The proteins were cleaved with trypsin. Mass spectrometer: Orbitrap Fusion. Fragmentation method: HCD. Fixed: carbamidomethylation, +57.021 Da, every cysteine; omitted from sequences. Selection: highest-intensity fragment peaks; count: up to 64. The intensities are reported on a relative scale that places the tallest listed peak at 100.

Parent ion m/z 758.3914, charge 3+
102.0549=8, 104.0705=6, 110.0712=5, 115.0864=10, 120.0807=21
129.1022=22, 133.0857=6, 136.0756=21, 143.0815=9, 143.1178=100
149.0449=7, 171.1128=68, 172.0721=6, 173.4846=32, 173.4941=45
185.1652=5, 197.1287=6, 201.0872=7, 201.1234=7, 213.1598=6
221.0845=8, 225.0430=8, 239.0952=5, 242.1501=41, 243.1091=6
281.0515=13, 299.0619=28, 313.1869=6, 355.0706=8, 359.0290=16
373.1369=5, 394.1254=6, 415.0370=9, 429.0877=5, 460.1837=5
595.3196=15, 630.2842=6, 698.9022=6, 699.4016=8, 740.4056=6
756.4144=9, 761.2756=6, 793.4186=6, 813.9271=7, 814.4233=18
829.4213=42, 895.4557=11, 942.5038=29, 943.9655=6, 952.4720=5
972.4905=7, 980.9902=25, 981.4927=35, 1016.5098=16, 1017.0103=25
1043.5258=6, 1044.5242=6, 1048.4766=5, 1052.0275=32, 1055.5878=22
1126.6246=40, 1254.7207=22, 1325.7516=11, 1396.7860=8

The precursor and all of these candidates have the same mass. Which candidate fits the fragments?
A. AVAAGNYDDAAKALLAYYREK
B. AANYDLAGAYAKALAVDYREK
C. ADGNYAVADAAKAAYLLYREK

Option: A; peptide: AVAAGNYDDAAKALLAYYREK. Match counts for b and y ions: 19 for A, 2 for B and 8 for C.

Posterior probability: 99%
Peak identities: immonium E 102.0549, int(AA-CO) 115.0864, y1-H2O+ 129.1022, immonium Y 136.0756, int(AA) 143.0815, a2+ 143.1178, b2+ 171.1128, int(GN) 172.0721, b3+ 242.1501, int(AGN) 243.1091, b4+ 313.1869, int(DDAA) 373.1369, int(YDD) 394.1254, y4+ 595.3196, b7-NH3+ 630.2842, y12++ 698.9022, y12++ isotope 699.4016, y13++ 756.4144, y14++ 813.9271, y6+ 829.4213, y15++ 895.4557, y7+ 942.5038, y16-NH3++ 943.9655, y16++ 952.4720, y17++ 980.9902, y17++ isotope 981.4927, y18++ 1016.5098, y18++ isotope 1017.0103, y19++ 1052.0275, y8+ 1055.5878, y9+ 1126.6246, y10+ 1254.7207, y11+ 1325.7516, y12+ 1396.7860